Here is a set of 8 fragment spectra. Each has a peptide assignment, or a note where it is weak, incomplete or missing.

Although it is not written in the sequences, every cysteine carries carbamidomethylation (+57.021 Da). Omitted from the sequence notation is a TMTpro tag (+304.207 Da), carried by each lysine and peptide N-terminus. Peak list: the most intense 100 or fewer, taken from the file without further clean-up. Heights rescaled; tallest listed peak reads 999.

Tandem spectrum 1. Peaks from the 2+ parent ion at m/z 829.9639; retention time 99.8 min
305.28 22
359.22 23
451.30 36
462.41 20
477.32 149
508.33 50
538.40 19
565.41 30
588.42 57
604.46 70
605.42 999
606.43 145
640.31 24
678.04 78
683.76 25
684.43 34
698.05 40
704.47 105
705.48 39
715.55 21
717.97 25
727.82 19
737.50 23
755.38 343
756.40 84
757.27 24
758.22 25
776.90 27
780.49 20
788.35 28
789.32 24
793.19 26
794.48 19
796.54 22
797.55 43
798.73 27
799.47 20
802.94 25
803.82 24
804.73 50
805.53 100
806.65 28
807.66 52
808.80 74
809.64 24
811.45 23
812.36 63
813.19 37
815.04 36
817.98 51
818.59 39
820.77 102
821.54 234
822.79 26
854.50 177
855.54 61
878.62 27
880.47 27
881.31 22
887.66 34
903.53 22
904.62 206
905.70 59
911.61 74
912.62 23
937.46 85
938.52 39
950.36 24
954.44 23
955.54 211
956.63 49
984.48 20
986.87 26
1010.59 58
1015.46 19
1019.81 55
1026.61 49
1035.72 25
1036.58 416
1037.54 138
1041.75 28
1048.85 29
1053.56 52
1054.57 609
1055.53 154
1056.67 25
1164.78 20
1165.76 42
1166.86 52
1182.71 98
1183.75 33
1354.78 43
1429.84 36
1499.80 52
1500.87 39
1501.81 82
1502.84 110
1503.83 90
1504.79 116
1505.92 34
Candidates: unidentified

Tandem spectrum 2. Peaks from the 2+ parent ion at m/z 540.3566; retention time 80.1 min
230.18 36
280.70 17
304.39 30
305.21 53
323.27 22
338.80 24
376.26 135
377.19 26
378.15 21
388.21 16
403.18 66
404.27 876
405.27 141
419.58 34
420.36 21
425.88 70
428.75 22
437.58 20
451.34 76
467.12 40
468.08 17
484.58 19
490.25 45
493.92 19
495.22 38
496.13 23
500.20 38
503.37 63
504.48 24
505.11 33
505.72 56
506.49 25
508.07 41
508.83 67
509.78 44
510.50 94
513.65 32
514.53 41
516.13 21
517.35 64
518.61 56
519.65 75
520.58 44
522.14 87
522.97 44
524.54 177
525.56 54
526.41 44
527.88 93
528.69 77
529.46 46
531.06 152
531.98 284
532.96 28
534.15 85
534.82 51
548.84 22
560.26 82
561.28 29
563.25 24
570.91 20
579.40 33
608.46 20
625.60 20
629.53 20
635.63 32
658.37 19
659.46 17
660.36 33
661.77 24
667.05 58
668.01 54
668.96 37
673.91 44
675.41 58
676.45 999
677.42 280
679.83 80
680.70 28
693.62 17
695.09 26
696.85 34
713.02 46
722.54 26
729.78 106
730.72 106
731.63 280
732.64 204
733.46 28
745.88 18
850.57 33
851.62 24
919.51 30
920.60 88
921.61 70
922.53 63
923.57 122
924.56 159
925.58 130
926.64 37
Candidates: none found

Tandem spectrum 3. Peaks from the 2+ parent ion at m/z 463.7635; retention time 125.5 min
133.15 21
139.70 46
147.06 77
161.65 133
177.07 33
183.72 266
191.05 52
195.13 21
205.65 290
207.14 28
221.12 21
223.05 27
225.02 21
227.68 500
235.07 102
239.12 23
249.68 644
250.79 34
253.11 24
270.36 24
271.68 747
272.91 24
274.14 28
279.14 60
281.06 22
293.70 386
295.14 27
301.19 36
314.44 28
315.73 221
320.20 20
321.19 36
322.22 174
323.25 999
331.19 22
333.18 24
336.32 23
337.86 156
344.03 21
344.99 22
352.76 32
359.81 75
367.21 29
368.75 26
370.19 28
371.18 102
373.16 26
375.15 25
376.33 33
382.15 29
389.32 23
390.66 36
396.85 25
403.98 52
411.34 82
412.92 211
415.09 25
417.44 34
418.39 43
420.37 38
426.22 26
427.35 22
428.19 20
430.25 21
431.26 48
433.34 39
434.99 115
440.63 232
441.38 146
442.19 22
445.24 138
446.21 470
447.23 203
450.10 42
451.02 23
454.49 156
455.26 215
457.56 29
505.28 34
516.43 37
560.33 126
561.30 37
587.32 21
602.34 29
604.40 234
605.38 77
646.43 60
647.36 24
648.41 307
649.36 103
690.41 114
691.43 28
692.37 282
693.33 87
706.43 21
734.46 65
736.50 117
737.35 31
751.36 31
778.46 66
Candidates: none found

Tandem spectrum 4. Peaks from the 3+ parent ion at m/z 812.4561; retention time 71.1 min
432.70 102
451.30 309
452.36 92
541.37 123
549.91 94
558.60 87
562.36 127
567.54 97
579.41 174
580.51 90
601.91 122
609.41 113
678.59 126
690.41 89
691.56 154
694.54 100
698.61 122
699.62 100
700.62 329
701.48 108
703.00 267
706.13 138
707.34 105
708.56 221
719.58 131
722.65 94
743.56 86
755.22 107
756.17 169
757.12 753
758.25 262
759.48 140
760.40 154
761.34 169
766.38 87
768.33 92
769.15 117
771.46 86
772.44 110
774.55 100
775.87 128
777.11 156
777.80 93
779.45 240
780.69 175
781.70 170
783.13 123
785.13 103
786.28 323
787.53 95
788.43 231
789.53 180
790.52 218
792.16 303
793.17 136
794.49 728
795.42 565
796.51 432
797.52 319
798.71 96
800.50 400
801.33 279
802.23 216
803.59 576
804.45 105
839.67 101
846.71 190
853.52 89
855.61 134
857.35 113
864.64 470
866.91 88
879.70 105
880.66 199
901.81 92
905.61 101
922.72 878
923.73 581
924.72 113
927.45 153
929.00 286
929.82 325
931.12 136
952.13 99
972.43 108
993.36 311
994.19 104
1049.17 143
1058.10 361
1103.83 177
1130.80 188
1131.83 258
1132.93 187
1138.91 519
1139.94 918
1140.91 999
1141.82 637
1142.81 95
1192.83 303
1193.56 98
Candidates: no confident match

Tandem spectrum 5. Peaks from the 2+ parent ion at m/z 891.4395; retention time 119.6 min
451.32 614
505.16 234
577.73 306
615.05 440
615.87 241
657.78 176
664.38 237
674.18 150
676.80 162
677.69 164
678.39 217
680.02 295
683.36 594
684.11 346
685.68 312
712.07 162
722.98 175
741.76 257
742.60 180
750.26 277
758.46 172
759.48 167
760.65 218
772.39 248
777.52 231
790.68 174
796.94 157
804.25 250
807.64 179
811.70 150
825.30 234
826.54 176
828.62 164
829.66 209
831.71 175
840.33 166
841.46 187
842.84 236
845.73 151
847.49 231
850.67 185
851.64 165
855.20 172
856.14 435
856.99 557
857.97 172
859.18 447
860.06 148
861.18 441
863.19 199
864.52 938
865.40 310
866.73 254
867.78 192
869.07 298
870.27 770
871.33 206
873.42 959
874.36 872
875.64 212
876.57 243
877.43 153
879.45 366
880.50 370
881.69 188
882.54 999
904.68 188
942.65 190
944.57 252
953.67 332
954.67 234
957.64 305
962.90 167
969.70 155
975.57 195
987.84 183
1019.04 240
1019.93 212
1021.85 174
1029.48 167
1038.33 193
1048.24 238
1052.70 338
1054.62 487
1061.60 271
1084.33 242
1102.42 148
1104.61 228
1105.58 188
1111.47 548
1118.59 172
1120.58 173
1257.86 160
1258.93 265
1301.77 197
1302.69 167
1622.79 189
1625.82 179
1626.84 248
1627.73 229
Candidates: unidentified

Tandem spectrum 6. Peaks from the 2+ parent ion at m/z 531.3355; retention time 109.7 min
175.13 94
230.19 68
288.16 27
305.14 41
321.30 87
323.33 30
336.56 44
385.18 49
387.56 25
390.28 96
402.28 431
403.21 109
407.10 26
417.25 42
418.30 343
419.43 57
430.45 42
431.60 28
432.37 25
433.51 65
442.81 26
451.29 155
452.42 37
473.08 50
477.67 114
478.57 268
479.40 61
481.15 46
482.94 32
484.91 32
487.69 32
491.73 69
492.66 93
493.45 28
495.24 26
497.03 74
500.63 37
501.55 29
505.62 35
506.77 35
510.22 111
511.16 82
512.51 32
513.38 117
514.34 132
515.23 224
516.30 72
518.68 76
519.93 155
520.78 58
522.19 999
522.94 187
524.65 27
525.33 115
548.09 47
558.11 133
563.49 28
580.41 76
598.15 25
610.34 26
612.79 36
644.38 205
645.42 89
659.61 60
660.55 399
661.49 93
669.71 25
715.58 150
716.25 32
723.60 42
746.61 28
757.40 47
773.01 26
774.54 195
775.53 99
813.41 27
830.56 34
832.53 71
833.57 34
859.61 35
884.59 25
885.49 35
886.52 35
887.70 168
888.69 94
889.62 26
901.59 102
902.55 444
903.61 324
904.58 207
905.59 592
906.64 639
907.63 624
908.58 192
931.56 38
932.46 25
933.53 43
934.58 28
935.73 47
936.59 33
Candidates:
* LELGLGR (uncertain)
Peak assignments: y1 at 175.13, a1 at 390.28, y4 at 402.28, y4 isotope at 403.21, b1 at 418.30, b1 isotope at 419.43, y5 at 515.23, y5 isotope at 516.30, prec-H2O^2 at 522.19, y6 at 644.38, y6 isotope at 645.42, b3 at 660.55, b3 isotope at 661.49, b5 at 830.56, b6 at 887.70, b6 isotope at 888.69

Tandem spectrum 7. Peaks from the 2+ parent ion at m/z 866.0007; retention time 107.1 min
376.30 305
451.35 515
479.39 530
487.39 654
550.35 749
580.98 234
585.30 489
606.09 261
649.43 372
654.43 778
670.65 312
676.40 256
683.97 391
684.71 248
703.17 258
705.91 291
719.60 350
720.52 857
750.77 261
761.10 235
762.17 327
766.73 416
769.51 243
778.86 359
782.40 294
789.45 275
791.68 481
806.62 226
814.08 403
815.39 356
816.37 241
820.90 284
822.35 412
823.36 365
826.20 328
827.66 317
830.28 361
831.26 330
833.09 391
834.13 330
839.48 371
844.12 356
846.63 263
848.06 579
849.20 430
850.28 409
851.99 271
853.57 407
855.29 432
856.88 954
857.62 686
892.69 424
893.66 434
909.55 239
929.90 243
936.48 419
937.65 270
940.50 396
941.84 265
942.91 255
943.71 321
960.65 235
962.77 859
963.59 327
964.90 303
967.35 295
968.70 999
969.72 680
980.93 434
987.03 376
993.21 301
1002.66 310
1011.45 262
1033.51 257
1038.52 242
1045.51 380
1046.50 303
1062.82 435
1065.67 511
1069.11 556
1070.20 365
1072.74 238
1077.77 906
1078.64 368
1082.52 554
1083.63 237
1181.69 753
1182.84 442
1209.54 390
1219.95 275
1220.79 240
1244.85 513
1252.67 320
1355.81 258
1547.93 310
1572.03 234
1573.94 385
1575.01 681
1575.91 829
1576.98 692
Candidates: unidentified

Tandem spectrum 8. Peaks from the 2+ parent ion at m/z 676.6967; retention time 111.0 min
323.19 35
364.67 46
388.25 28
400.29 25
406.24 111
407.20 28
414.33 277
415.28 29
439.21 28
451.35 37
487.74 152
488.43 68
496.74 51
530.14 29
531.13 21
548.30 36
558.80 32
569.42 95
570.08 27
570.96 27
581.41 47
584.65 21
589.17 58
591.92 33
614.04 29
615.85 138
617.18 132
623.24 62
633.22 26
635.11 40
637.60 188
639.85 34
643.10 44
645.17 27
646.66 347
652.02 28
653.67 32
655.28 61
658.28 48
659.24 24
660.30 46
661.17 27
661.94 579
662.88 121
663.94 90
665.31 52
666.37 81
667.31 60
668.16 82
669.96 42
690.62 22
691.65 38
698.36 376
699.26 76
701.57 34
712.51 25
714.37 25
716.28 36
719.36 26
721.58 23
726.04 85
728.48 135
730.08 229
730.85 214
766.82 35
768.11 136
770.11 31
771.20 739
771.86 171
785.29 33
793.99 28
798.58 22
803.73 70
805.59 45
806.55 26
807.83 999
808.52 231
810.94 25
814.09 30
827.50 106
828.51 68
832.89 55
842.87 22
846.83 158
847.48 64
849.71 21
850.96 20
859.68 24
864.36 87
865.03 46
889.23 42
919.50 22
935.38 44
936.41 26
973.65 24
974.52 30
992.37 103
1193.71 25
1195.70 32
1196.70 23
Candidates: no confident match

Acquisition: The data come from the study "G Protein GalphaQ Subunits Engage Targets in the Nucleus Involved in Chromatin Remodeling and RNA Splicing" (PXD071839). The sample was sourced from Homo sapiens. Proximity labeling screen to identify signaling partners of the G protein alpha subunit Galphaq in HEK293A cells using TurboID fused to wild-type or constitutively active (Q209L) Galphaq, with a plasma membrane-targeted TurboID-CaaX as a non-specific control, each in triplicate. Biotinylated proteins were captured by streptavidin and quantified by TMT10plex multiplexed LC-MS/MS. Experimental condition: strain: HEK293A; material: cells; extract: streptavidin pulldown of biotinylated proteins; multiplexed conditions: Galphaq(Q209L)-TurboID, Galphaq(wild type)-TurboID, TurboID-CaaX control. Digest: trypsin. MS instrument: Orbitrap Fusion | fragmentation: CID. Expect fragment mass errors of up to 0.5 m/z.